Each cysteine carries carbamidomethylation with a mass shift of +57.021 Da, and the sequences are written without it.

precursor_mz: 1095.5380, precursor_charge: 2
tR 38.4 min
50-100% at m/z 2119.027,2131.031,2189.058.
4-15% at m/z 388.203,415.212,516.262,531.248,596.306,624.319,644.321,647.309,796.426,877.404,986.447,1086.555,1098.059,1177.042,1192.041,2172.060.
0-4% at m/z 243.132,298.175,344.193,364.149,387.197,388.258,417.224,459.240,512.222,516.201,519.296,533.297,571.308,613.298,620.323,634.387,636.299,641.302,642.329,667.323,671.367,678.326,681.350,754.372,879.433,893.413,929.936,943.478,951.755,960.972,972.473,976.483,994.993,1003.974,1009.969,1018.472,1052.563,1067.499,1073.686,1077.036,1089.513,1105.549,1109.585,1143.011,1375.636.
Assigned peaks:
y3	387.20
y5	531.25
y6	678.33
y8	877.40
y9	976.48
y13	1375.64
b5	516.26
b6	644.32
b3-H2O	298.18
b8-H2O	796.43
p	2189.06
Plausible peptides:
#1 TTLEAQGLGDVQVQAFGSPDR as its M+1 isotope (65%)
#2 TTLEAQGLGDVQ[Deamidated]VQAFGSPDR (15%)
#3 none of these (20%)
The extra dalton could be deamidation or an isotope peak.
Precursor neutral mass: 2189.061 Da (M+1 peak)

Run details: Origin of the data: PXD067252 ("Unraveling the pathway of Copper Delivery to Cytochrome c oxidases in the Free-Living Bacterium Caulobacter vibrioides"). The specimen is from Caulobacter vibrioides NA1000. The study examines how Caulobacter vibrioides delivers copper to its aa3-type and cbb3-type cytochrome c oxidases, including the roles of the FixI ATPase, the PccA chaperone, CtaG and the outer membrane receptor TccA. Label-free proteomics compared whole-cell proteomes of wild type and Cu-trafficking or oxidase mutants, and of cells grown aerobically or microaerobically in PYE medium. Conditions of this sample: strain: NA1000; material: whole cells. Proteins were proteolysed with trypsin. The measurements were made on timsTOF Pro.